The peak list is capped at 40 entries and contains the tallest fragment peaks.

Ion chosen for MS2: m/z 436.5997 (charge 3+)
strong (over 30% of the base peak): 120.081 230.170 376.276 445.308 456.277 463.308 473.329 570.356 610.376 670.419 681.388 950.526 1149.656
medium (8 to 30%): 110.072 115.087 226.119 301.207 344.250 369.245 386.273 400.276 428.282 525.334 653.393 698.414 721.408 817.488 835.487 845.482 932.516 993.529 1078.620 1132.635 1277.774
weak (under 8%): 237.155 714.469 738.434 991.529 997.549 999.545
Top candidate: [TMT6plex]-RSPQFSK[TMT6plex]
Match probability: 99%
Lower-ranked matches: nothing close
Mods: a TMT 6/10/11-plex tag on the N-terminus and a TMT 6/10/11-plex tag on K7
Elemental formula: C53[13C]8H100N14[15N]2O15
Monoisotopic mass: 1306.7763 Da
Precursor mass error: +0.7 ppm
Residues whose order the peaks leave open: none
Ion assignments:
| m/z | ion |
|---|---|
| 120.081 | immonium F |
| 226.119 | int. PQ |
| 230.170 | whole tag |
| 237.155 | b2++ |
| 376.276 | y1 |
| 386.273 | b1 |
| 445.308 | a2 |
| 456.277 | b2-NH3 |
| 463.308 | y2 |
| 570.356 | b3 |
| 610.376 | y3 |
| 670.419 | a4 |
| 681.388 | b4-NH3 |
| 698.414 | b4 |
| 721.408 | y4-NH3 |
| 738.434 | y4 |
| 817.488 | a5 |
| 835.487 | y5 |
| 845.482 | b5 |
| 932.516 | b6 |

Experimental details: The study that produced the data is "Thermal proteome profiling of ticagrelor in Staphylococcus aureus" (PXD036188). The sample under study is from Staphylococcus aureus. Sample details: tmt mix: ticagrelor doses and temperatures (2D thermal proteome profiling). The proteins underwent trypsin digestion. The instrument was Q Exactive.